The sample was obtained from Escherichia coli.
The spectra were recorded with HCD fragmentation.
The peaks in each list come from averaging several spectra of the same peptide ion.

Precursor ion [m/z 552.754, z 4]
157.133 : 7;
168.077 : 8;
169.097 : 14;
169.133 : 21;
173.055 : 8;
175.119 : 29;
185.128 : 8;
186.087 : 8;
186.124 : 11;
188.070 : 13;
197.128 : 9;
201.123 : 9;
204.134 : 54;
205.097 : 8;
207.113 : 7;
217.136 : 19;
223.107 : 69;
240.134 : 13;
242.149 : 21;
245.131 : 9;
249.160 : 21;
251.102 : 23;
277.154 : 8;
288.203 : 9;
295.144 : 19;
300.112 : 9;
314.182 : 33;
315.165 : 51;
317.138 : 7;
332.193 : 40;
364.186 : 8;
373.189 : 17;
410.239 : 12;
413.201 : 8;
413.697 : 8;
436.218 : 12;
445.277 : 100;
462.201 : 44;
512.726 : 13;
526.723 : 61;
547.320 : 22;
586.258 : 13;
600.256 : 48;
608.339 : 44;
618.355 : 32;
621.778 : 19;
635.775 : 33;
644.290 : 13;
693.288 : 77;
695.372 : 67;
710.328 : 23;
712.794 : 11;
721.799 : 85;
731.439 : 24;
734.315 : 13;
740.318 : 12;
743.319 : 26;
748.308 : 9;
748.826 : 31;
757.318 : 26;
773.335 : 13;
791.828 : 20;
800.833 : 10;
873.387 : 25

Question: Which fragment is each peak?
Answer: y2 at 204.13; y3 at 332.19; y4 at 445.28; y5 at 608.34; y6 at 695.37; b2 at 317.14; b7^2 at 462.20; b8^2 at 526.72; b9^2 at 600.26; b10^2 at 635.78; b11^2 at 693.29; b12^2 at 721.80; b13^2 at 757.32; b14^2 at 800.83; y2-18 at 186.12; y3-18 at 314.18; y3-17 at 315.17; b2-17 at 300.11; b12-18^2 at 712.79; b13-18^2 at 748.31; b14-18^2 at 791.83; DG internal at 173.06; QG internal at 186.09; SY-28 internal at 223.11; LQ internal at 242.15; YL-28 internal at 249.16; SY internal at 251.10; YL internal at 277.15; SYL internal at 364.19

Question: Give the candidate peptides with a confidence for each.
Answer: C(cam)RFMGRDEFADGASYLQGK (firm, 99%)

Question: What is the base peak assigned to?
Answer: The peak at m/z 445.277 is y4: the last 4 residues (LQGK), charge 1+.

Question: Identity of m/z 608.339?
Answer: The ion y5 gives the peak at m/z 608.339; it corresponds to the last 5 residues (YLQGK), charge 1+.

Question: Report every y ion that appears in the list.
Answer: y2, y3, y4, y5 and y6.